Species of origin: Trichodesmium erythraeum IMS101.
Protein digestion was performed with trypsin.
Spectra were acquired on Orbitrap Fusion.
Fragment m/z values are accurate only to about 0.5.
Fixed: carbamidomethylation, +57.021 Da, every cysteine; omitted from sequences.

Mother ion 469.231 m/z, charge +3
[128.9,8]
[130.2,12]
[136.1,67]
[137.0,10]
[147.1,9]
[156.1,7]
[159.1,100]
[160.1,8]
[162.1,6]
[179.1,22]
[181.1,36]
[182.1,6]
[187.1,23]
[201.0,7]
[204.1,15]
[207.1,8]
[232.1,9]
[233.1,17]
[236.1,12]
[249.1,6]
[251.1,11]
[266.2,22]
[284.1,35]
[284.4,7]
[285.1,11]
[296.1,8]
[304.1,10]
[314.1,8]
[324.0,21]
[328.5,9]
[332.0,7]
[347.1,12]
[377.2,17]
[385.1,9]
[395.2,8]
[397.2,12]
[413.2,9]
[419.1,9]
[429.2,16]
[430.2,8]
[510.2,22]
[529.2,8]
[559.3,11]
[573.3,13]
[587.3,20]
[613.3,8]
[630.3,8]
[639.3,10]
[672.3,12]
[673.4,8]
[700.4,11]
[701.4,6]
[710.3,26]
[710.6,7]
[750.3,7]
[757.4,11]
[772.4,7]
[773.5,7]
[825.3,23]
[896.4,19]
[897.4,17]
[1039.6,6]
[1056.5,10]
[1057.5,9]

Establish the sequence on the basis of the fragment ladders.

For the precursor at m/z 469.231 in charge state 3+, the neutral mass is 1404.671 Da.

y fragments, read from the C-terminus, starting with one water and one proton (19.018):
y1 147.1: +128.1 = K/Q
y2 284.1: +137.0 = H
y3 397.2: +113.1 = L/I
y4 510.2: +113.0 = L/I
y5 639.3: +129.1 = E
y6 710.3: +71.0 = A
y7 825.3: +115.0 = D
y8 896.4: +71.1 = A
y9 1056.5: +160.1 = C(+57.02)
From the last y ion to the whole peptide (MH+): 349.2 = possibly W + Y

Result: (349.2 Da)CADAELLH(K/Q), incomplete where a mass is shown. L is written for L/I.

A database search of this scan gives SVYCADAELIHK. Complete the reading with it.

- SVY: calculated 349.164, observed 349.2
The peptide's calculated mass is 1404.671 Da.

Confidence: almost certain
Assignments: 147.1 y1 | 284.1 y2 | 397.2 y3 | 510.2 y4 | 639.3 y5 | 710.3 y6 | 825.3 y7 | 413.2 y7++ | 896.4 y8 | 1056.5 y9 | 529.2 y9++ | 187.1 b2 | 630.3 b11++ | 266.2 y2-H2O | 332.0 b3-H2O | 159.1 a2 | 136.1 immonium Y